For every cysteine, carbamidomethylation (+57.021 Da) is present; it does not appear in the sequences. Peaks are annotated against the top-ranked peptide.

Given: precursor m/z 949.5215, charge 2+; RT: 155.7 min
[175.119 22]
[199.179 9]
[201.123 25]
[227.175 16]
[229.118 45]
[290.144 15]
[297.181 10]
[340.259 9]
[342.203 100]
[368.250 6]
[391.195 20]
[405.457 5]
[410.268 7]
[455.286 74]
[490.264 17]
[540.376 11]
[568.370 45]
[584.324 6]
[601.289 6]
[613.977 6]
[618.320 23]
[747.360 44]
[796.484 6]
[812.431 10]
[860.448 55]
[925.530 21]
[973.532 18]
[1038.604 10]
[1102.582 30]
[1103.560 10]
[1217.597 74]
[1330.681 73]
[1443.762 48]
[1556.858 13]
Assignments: {"175.119": "y1 +R", "290.144": "y2 +D", "391.195": "y3 +T", "490.264": "y4 +V", "618.320": "y5 +Q", "747.360": "y6 +E", "860.448": "y7 +L", "973.532": "y8 +I", "1102.582": "y9 +E", "1217.597": "y10 +D", "1330.681": "y11 +L", "1443.762": "y12 +L", "1556.858": "y13 +L", "229.118": "b2 +DL", "342.203": "b3 +L", "455.286": "b4 +L", "568.370": "b5 +L", "796.484": "b7 +LD", "925.530": "b8 +E", "1038.604": "b9 +I", "601.289": "y5-NH3", "201.123": "a2", "540.376": "a5", "199.179": "int(LL-CO)", "227.175": "int(LL)", "340.259": "int(LLL)"}
Possible peptides: {"DLLLLLDEILEQVTDR": "99%"}
Modifications: none
Precursor mass error: -6.5 ppm
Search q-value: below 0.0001
Residues whose order the peaks leave open: D1-L2

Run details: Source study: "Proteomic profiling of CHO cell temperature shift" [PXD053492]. Biological source: Cricetulus griseus. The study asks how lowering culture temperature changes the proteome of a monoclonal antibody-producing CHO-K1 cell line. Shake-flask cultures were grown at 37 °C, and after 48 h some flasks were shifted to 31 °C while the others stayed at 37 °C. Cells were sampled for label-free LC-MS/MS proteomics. The sample: strain: CHO-K1 (monoclonal antibody producing); material: cells; medium: SFM-II; treatment: temperature shift to 31 °C. The digesting enzyme was trypsin. Peptides were fragmented with HCD and the spectra were recorded on Orbitrap Eclipse.